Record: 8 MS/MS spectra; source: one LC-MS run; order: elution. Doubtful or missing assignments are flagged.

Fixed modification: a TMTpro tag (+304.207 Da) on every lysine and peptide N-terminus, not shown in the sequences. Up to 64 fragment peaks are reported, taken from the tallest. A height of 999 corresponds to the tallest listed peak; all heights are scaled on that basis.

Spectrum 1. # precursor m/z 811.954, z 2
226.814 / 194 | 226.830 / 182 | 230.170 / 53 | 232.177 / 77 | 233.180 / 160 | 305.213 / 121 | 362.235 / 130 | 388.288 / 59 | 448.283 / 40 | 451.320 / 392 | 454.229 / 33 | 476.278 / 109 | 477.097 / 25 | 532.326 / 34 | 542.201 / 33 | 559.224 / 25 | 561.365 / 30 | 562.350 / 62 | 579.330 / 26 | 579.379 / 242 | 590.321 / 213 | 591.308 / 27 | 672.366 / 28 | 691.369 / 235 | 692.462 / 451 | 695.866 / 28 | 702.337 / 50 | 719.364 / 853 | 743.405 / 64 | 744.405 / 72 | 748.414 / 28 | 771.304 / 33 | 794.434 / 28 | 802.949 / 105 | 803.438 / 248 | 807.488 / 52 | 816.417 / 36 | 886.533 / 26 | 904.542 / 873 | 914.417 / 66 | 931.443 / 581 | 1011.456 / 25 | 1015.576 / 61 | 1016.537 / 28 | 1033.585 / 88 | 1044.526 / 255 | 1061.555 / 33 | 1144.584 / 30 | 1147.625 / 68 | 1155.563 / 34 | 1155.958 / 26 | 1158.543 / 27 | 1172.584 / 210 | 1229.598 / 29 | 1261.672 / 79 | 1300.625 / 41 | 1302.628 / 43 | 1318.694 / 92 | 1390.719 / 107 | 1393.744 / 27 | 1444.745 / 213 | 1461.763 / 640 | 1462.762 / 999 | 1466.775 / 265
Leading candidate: GNNQ(+0.98)PDIQK (confident)
Mods: deamidation on Q4
Share of listed intensity explained: 61%
Explained peaks: y1 451.320; y2 579.379; y3 692.462; y4 807.488; y5 904.542; y6 1033.585; y7 1147.625; y8 1261.672; b1 362.235; b2 476.278; b3 590.321; b4 719.364; b5 816.417; b6 931.443; b7 1044.526; b8 1172.584; y2-H2O 561.365; y2-NH3 562.350; y5-H2O 886.533; y6-H2O 1015.576; b4-NH3 702.337; b6-NH3 914.417; b8-NH3 1155.563; a2 448.283; a4 691.369; a7 1016.537; a8 1144.584; precursor-H2O 2+ 802.949; precursor-NH3 2+ 803.438; internal PDIQ 454.229; tag ion 305.213

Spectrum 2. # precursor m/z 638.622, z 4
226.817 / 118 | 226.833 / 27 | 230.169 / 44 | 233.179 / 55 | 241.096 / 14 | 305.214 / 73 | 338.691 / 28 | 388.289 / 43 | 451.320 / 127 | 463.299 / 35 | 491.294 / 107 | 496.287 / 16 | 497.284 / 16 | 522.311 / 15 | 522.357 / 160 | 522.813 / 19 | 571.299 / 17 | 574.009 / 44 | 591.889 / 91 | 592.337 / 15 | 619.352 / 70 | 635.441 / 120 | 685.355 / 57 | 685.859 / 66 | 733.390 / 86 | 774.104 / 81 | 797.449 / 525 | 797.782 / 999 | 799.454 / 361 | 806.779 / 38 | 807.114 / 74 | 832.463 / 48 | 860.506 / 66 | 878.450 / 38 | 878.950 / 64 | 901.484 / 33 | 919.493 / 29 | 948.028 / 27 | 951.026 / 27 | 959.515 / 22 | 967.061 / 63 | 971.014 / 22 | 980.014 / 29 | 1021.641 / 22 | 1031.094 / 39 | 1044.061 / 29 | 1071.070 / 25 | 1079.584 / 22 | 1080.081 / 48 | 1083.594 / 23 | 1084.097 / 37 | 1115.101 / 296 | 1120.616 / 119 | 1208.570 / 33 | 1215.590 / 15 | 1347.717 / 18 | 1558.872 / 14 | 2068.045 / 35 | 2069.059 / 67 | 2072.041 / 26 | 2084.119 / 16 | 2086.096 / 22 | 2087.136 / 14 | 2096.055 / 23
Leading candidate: WQGGVSLSLDKDIAK with a sodium ion in place of a proton (+21.982 Da) (unlocalised) (probable)
Source protein: Uncharacterized protein (Bd2005, Q6MLK3)
Explained peaks: y1 451.320; y2 522.357; y3 635.441; y5 2+ 591.889; y10 2+ 860.506; y10 3+ 574.009; y13 2+ 967.061; y14 2+ 1031.094; b1 491.294; b2 619.352; b4 733.390; b5 832.463; b6 919.493; b6-H2O 901.484; b14-NH3 2084.119; a1 463.299; tag ion 305.214

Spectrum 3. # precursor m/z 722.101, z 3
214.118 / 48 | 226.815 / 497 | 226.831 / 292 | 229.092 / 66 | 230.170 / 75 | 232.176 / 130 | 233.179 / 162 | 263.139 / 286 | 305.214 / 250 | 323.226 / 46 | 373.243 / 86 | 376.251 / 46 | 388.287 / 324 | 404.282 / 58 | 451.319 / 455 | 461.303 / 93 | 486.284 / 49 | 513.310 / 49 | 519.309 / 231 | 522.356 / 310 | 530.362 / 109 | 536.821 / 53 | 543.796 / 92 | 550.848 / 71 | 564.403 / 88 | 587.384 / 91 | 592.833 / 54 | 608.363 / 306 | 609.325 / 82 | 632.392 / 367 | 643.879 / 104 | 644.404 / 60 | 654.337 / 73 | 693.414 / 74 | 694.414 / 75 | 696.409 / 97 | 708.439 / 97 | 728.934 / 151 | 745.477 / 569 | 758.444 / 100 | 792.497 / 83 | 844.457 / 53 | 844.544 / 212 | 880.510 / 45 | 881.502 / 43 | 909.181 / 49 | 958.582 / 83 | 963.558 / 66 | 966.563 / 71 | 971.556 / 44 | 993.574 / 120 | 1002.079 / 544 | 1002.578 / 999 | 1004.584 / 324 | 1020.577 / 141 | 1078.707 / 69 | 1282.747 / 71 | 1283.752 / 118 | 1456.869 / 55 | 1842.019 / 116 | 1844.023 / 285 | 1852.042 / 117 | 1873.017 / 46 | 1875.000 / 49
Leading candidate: KLIDDAVAWAK and a sodium ion in place of a proton (+21.982 Da), position not fixed by the fragments (probable)
Explained peaks: y1 451.319; y2 522.356; y3 708.439; y7 2+ 543.796; b4 1078.707; b5 2+ 608.363; b6 2+ 643.879; b7 2+ 693.414; b8 1456.869; b8 2+ 728.934; tag ion 305.214

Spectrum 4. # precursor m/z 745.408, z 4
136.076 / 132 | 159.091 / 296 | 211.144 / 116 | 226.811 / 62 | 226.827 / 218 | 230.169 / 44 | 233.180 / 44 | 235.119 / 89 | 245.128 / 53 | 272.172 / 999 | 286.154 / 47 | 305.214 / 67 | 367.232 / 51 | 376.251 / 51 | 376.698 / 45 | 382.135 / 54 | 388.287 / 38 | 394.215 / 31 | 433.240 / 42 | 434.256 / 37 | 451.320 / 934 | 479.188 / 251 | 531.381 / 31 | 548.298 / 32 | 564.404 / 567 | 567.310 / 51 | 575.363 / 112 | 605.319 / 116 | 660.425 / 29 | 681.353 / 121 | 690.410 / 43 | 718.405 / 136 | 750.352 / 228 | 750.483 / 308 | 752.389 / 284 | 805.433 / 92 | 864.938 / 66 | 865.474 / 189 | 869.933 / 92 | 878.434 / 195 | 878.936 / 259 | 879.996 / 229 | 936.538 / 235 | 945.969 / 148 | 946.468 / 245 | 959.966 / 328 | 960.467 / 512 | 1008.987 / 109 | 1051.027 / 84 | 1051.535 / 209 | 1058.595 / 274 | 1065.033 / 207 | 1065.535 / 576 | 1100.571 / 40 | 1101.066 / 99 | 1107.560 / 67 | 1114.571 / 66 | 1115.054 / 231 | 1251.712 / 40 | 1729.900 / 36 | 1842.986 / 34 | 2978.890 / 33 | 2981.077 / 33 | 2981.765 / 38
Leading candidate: ENGISYEFGRPNSYPLVWIK picked at isotope +1 (confident)
Mods: only the fixed ones
Share of listed intensity explained: 47%
Source protein: TIGR03545 family protein (Bd2946, Q6MJ40)
Explained peaks: y1 451.320; y2 564.404; y3 750.483; b1 434.256; b2 548.298; b3 605.319; b4 718.405; b5 805.433; b13 2+ 878.434; b14 2+ 959.966; b16 2+ 1065.033; b17 2+ 1114.571; y3-NH3 2+ 367.232; a4 690.410; imm. Y 136.076; imm. W 159.091; tag ion 305.214; b13 2+ isotope 878.936; b14 2+ isotope 960.467; b16 2+ isotope 1065.535

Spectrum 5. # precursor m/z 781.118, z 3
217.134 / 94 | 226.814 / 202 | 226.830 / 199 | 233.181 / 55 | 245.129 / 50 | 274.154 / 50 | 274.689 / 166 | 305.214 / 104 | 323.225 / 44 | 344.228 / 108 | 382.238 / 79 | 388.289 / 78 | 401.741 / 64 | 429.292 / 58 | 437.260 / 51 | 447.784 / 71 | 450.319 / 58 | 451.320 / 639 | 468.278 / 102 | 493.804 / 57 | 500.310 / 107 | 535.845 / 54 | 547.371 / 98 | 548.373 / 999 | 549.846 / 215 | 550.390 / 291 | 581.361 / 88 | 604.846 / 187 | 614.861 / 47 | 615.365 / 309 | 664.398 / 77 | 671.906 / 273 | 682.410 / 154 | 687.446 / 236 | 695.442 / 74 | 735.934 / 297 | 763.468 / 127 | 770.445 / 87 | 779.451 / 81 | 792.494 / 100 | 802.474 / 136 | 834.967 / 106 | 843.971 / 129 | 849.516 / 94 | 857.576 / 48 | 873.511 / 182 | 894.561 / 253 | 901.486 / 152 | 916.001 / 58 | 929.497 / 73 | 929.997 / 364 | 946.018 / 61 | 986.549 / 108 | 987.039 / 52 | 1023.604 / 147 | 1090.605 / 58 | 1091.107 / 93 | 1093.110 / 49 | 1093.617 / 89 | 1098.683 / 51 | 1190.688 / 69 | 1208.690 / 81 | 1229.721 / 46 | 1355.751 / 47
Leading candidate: YLTVIEQGFLAN(+0.98)HVK (confident)
Mods: deamidation on N12
Share of listed intensity explained: 35%
Source protein: Tail-specific protease (prc, Q6MP94)
Explained peaks: y1 451.320; y2 550.390; y3 687.446; y3 2+ 344.228; y4 802.474; y4 2+ 401.741; y5 873.511; y5 2+ 437.260; y6 2+ 493.804; y8 1190.688; b1 468.278; b2 581.361; b3 682.410; b5 894.561; b6 1023.604; b8 1208.690; b9 1355.751; b14 2+ 946.018; b3-H2O 664.398; b4-H2O 763.468; tag ion 305.214

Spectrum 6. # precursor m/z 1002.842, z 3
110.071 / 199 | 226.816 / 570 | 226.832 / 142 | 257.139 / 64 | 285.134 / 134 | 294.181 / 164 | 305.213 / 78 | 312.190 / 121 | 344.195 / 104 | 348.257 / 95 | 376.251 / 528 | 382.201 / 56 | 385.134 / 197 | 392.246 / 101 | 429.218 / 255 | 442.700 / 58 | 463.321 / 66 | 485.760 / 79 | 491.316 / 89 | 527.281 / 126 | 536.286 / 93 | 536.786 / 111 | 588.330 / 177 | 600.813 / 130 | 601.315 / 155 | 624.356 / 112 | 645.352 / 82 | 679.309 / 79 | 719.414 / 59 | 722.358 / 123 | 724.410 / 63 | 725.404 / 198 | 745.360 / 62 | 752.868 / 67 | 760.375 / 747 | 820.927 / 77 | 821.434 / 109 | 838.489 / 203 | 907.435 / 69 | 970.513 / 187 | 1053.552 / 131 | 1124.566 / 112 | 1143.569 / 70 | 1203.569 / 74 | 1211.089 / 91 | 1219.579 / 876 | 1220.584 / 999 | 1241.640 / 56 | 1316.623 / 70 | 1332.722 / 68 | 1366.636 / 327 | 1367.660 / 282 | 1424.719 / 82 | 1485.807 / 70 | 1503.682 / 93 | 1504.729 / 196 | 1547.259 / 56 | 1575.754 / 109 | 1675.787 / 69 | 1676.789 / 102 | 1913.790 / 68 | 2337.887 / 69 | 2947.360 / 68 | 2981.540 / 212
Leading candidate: APN(+0.98)GDPITFLTAHFPSQANPTYWR (probable)
Mods: deamidation on N3
Share of listed intensity explained: 54%
Source protein: Endonuclease/exonuclease/phosphatase domain-containing protein (Bd2360, Q6MKM8)
Explained peaks: y5 722.358; y7 907.435; y10 1219.579; y11 1366.636; y12 1503.682; y14 1675.787; b1 376.251; b3 588.330; b4 645.352; b5 760.375; b7 970.513; b13 2+ 820.927; b8-H2O 1053.552; b12-H2O 1485.807; a1 348.257; internal PIT-H2O 294.181; internal PIT 312.190; internal PN(+0.98)GD 385.134; imm. H 110.071; tag ion 305.213; b13 2+ isotope 821.434; y10 isotope 1220.584; y14 isotope 1676.789

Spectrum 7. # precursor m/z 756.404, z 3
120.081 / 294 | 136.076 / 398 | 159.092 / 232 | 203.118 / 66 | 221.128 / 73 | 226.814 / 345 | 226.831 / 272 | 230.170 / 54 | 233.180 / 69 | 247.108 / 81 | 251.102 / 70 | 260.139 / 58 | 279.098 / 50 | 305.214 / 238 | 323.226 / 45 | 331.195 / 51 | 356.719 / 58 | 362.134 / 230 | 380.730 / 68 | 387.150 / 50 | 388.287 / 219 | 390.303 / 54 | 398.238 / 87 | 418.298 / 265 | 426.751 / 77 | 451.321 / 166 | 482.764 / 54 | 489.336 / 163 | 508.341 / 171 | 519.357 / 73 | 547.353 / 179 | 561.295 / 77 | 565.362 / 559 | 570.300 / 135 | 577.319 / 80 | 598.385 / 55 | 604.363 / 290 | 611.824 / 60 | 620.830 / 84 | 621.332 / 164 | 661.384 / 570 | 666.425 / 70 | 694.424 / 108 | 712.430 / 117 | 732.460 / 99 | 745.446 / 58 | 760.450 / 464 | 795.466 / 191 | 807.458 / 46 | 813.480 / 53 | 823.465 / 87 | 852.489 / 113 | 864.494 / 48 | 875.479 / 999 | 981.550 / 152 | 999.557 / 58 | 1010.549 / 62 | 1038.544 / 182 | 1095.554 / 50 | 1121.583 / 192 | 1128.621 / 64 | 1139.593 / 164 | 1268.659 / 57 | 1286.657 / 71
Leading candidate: LADGVDYTFWT(-18.01)FGGK (probable)
Mods: dehydration on T11
Share of listed intensity explained: 69%
Source protein: Copper-containing nitrite reductase (Bd2608, Q6MK08)
Explained peaks: y1 451.321; y2 508.341; y3 565.362; y4 712.430; y4 2+ 356.719; y5 795.466; y5 2+ 398.238; y6 981.550; y7 1128.621; b1 418.298; b2 489.336; b3 604.363; b4 661.384; b5 760.450; b6 875.479; b7 1038.544; b8 1139.593; b9 1286.657; y3-H2O 547.353; y4-H2O 694.424; y6-NH3 2+ 482.764; b8-H2O 1121.583; b9-H2O 1268.659; a1 390.303; a5 732.460; a7 1010.549; internal DY-CO 251.102; internal DY 279.098; internal DGVD 387.150; imm. F 120.081; imm. Y 136.076; imm. W 159.092; tag ion 305.214

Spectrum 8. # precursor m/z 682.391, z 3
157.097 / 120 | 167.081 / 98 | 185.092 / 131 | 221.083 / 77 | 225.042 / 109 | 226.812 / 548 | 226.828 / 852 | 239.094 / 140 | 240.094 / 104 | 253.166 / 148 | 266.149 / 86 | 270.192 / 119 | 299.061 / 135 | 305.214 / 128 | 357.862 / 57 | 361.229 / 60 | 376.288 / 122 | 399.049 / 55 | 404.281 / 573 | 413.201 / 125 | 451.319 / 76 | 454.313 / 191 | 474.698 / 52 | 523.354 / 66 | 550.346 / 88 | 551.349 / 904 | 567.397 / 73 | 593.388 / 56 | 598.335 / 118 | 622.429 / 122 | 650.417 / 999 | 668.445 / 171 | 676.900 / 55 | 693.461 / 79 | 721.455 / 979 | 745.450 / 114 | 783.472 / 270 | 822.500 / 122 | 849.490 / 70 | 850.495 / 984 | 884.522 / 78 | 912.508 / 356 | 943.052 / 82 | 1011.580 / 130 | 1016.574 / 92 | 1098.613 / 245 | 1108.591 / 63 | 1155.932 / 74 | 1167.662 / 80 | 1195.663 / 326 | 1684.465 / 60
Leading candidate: none found

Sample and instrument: Enzyme used for proteolysis: trypsin. The mass spectrometer was Orbitrap Fusion Lumos.